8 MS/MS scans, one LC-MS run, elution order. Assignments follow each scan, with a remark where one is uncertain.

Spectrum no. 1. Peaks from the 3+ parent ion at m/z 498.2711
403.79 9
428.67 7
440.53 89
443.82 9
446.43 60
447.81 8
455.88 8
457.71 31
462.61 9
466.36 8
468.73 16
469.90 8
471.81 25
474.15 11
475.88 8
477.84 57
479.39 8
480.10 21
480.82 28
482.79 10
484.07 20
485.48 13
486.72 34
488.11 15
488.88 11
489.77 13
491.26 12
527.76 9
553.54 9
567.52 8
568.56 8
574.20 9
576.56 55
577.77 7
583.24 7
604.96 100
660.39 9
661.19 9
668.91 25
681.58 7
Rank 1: GVQGPP[Oxidation]GPTGKP[Oxidation]GRR, probability 25%; GVQGPPGP[Oxidation]TGKP[Oxidation]GRR, probability 5%; GVQGPP[Oxidation]GP[Oxidation]TGKPGRR, probability 5%
Peak annotations (first sequence):
527.76,y10++
576.56,y11++
604.96,y12++
668.91,y13++
446.43,y13+++
553.54,b12++

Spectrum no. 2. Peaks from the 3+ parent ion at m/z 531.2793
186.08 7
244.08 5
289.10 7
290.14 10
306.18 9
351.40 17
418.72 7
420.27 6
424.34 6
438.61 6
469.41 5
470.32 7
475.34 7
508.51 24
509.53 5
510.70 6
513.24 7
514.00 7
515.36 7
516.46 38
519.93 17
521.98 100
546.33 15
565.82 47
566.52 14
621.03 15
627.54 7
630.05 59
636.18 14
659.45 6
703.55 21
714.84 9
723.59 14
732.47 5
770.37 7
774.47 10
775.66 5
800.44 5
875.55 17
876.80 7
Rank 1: no reliable match

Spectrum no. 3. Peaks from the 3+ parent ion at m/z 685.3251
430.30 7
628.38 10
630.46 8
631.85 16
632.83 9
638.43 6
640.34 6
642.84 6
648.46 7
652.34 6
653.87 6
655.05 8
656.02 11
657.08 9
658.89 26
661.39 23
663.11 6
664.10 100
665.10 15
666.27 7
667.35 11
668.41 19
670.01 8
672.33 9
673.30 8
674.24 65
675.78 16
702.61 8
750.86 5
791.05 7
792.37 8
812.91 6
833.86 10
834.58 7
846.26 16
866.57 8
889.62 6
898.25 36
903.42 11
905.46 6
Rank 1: AMKDEEK[Carbamidomethyl]MELQEM[Oxidation]QLK, probability 15%; AMKDEEKM[Carbamidomethyl]ELQEM[Oxidation]QLK, probability 10%; AMKDEEKME[Carbamidomethyl]LQEM[Oxidation]QLK, probability 5%
Peak annotations (first sequence):
664.10,y5
792.37,y6
905.46,y7
675.78,y10++
631.85,b10++
833.86,b13++
898.25,b14++
665.10,y5 iso1

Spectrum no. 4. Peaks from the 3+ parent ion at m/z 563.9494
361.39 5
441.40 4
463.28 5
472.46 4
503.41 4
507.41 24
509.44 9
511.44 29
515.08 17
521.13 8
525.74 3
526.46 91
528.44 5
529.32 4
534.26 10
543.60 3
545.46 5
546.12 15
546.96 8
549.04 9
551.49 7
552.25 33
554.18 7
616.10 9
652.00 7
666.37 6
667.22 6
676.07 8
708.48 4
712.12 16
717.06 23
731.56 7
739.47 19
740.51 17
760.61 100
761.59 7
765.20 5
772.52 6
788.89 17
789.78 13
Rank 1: IPEGE[Carbamidomethyl]KVDFDDIQK, probability 25%; [Carbamidomethyl]-IPEGEKVDFDDIQK, probability 20%; IPEGEK[Carbamidomethyl]VDFDDIQK, probability 15%; IPEGEKVD[Carbamidomethyl]FDDIQK, probability 10%
Peak annotations (first sequence):
503.41,y4
676.07,y11++
788.89,y13++
526.46,y13+++
463.28,b8++
652.00,b11++
708.48,b12++
772.52,b13++

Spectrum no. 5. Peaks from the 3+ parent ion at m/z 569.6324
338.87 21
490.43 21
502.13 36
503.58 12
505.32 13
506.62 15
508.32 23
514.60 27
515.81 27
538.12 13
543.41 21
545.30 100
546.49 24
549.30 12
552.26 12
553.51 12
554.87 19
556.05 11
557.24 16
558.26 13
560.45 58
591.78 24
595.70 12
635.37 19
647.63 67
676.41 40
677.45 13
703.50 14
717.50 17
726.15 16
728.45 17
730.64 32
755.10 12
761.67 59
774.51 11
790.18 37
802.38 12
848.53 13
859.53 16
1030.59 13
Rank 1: K[Carbamidomethyl]AITDAAMMAEELKK, probability 20%; KAITD[Carbamidomethyl]AAMMAEELKK, probability 10%; [Carbamidomethyl]-KAITDAAMMAEELKK, probability 5%
Peak annotations (first sequence):
717.50,y6
848.53,y7
490.43,y8++
726.15,y13++
761.67,y14++
508.32,y14+++
728.45,b7
859.53,b8
595.70,b11++

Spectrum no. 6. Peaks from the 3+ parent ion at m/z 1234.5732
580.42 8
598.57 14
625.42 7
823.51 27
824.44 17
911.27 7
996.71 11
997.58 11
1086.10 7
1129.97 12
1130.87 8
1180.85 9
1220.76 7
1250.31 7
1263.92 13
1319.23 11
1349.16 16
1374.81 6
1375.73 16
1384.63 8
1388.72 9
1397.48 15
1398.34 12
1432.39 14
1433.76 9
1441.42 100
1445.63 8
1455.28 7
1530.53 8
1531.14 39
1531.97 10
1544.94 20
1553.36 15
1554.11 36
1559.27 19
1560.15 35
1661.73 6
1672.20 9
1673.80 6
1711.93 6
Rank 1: unknown

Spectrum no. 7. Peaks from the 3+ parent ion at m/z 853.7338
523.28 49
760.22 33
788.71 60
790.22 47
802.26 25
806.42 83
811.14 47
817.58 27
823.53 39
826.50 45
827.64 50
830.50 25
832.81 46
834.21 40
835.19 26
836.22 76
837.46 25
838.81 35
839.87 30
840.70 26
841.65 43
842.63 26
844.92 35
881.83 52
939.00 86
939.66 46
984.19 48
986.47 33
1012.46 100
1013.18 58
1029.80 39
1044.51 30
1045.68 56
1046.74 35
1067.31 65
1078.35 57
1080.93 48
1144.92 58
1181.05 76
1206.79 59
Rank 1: AAFDMFDADGGGDISVK[Carbamidomethyl]ELGTVMR, probability 10%; AAFDMFDADGGGD[Carbamidomethyl]ISVKELGTVMR, probability 5%; AAFDMFDADGGGDISVKE[Carbamidomethyl]LGTVMR, probability 5%; HFNYDIC[Carbamidomethyl]QSC[Carbamidomethyl]FFSGRVAKGHK as its M+1 isotope, probability 5%
Peak annotations (first sequence):
760.22,y14++
788.71,y15++
881.83,y17++
939.00,y18++
1012.46,y19++
830.50,y23+++
984.19,b9
1078.35,y20++ or b21++

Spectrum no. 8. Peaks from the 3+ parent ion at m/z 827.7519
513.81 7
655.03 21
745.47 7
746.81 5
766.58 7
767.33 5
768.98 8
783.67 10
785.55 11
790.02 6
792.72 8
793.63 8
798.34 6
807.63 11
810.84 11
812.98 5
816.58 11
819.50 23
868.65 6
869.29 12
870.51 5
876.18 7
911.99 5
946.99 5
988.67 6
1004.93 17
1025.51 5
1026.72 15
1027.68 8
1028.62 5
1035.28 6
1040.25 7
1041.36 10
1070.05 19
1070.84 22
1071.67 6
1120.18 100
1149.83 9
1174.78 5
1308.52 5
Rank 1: IAAFADAAVDPIDFPLAPAYAVPK plus a calcium ion in place of two protons (+37.947 Da), site not determined, probability 40%
Peak annotations:
745.47,y7
816.58,y8
1026.72,y10
768.98,y14++
876.18,y16++
946.99,y18++
1004.93,y19++
1040.25,y20++
1308.52,b13
869.29,b17++
1070.05,b21++
655.03,b13++ or y12-H2O++
1027.68,y10 iso1

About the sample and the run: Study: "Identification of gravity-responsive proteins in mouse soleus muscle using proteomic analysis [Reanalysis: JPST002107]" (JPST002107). The sample was obtained from Mus musculus. Proteomic study of mouse soleus muscle under altered gravity (spaceflight, hypergravity and hindlimb unloading) to find gravity-responsive proteins linked to muscle and bone loss. Muscles from male C57BL/6J mice were analysed against matched controls, and soluble and insoluble protein fractions appear to have been measured separately. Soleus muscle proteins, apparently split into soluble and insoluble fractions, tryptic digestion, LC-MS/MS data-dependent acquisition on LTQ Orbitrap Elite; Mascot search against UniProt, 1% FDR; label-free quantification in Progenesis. Conditions of this sample: strain: C57BL/6J; material: soleus muscle; treatment: hypergravity. Proteins were subjected to digestion with trypsin. Instrument = LTQ Orbitrap Elite. Expect fragment mass errors of up to 0.5 m/z.